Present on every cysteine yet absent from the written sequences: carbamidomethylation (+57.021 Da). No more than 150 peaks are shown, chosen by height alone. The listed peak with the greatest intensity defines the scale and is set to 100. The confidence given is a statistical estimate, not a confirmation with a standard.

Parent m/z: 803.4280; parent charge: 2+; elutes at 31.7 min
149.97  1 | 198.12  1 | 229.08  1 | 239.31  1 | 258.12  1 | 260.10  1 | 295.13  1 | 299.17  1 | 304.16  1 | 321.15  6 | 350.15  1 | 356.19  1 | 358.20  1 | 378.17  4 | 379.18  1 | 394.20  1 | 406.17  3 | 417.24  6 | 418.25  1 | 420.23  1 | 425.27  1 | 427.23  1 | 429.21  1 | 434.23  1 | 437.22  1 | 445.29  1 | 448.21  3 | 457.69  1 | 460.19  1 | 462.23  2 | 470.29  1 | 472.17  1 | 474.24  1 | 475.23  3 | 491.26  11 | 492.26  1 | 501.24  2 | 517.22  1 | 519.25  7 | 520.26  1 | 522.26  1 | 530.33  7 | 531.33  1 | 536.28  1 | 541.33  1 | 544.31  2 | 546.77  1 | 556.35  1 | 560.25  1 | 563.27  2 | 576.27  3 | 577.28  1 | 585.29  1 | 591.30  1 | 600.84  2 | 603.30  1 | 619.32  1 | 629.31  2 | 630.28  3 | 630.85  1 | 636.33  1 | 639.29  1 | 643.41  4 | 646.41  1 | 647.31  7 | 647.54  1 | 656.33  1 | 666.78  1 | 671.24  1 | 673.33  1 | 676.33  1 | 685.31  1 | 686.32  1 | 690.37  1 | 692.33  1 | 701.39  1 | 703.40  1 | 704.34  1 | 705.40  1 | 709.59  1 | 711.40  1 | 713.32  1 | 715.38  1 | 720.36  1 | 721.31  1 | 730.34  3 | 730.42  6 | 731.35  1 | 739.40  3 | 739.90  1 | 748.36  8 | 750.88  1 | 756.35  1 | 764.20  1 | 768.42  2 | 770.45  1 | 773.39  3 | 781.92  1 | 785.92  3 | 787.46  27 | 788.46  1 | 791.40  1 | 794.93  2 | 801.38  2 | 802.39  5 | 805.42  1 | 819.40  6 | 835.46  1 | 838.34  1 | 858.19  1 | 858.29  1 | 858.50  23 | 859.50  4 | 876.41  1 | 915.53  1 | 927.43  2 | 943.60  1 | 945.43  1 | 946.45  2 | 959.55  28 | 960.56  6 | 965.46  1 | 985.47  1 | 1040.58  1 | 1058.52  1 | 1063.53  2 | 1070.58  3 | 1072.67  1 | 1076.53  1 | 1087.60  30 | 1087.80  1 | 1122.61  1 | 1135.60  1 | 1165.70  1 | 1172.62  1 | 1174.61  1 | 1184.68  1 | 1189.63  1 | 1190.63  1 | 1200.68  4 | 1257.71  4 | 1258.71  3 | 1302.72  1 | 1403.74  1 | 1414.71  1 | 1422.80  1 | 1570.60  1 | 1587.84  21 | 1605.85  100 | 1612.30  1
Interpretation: AGGYGLQTAGSILIER, almost certain
Mods: none | Chemical formula: C70H116N20O23 | Matched intensity: 73% | Backbone bonds with an ion: 12 of 15 | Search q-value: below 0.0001 | From protein: Maf-like protein (PDIGIT_LOCUS12406, A0A9W4UPU0) | Residues: 199-214 | Protein's organism: Periconia digitata | Measured neutral mass: 1604.841 Da
What each peak is: 304.16 [y2] | 417.24 [y3] | 530.33 [y4] | 643.41 [y5] | 787.46 [y7] | 858.50 [y8] | 959.55 [y9] | 1087.60 [y10] | 544.31 [y10^2] | 1200.68 [y11] | 600.84 [y11^2] | 1257.71 [y12] | 739.40 [y14^2] | 406.17 [b5] | 519.25 [b6] | 647.31 [b7] | 748.36 [b8] | 819.40 [b9] | 876.41 [b10] | 1076.53 [b12] | 1189.63 [b13] | 1302.72 [b14] | 770.45 [y7-17] | 1070.58 [y10-17] | 1403.74 [y13-17] | 501.24 [b6-18] | 629.31 [b7-18] | 630.28 [b7-17] | 730.34 [b8-18] | 801.38 [b9-18] | 945.43 [b11-18] | 1058.52 [b12-18] | 1414.71 [b15-17] | 378.17 [a5] | 491.26 [a6] | 619.32 [a7] | 720.36 [a8] | 791.40 [a9] | 794.93 [p-17^2] | 1605.85 [p] | 299.17 [int GLQ] | 379.18 [a5 13C] | 418.25 [y3 13C] | 492.26 [a6 13C] | 531.33 [y4 13C] | 731.35 [b8-18 13C] | 739.90 [y14^2 13C] | 788.46 [y7 13C] | 859.50 [y8 13C] | 960.56 [y9 13C] | 1190.63 [b13 13C] | 1258.71 [y12 13C]

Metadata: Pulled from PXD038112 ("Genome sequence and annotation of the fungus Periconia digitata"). The sample derives from Periconia digitata. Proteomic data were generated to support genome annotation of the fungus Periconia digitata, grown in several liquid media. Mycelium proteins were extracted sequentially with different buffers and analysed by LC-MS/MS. Sample conditions: strain: Y3 (CNCM I-4278); material: mycelium. The proteins were cleaved with trypsin. Instrument | timsTOF Pro.